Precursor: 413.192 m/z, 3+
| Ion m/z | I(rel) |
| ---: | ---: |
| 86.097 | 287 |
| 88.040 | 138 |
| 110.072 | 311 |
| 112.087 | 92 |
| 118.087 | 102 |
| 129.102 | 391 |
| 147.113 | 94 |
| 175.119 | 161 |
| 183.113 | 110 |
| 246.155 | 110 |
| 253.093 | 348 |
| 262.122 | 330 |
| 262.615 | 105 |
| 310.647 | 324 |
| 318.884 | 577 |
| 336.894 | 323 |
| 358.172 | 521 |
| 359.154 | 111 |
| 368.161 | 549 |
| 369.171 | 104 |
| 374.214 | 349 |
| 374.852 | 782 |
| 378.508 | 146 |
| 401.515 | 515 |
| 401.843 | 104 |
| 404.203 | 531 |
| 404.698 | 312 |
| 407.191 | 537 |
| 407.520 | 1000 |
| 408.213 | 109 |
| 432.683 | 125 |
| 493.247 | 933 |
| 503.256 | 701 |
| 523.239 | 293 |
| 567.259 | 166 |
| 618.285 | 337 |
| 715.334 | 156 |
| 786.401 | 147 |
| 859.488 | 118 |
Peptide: DHRNPDEQAR - very strong, 99%
Mods: none; Molecular formula: C48H76N20O19; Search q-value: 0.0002; Protein's organism: Homo sapiens; Measured neutral mass: 1236.554 Da; Residues whose order the peaks leave open: R3-N4
Peaks accounted for:
| m/z | ion |
|---|---|
| 88.040 | a1 |
| 110.072 | H immonium |
| 112.087 | R-NH3 immonium |
| 175.119 | y1 |
| 246.155 | y2 |
| 253.093 | b2 |
| 262.122 | b4²⁺ |
| 310.647 | b5²⁺ |
| 358.172 | y6²⁺ |
| 359.154 | b6-H2O²⁺ |
| 368.161 | b6²⁺ |
| 374.214 | y3 |
| 374.852 | y9³⁺ |
| 407.191 | parent-H2O³⁺ |
| 407.520 | parent-NH3³⁺ |
| 408.213 | int(HRN) |
| 432.683 | b7²⁺ |
| 493.247 | y8²⁺ |
| 503.256 | y4 |
| 523.239 | b4 |
| 618.285 | y5 |
| 715.334 | y6 |

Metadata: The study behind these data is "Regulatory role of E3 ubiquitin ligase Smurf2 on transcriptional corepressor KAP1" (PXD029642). Taxon: Homo sapiens. Sample details: strain: HEK293T; material: cells; genotype: FLAG-KAP1 overexpression. Digestion was done with trypsin. MS instrument: Q Exactive | fragmentation: HCD.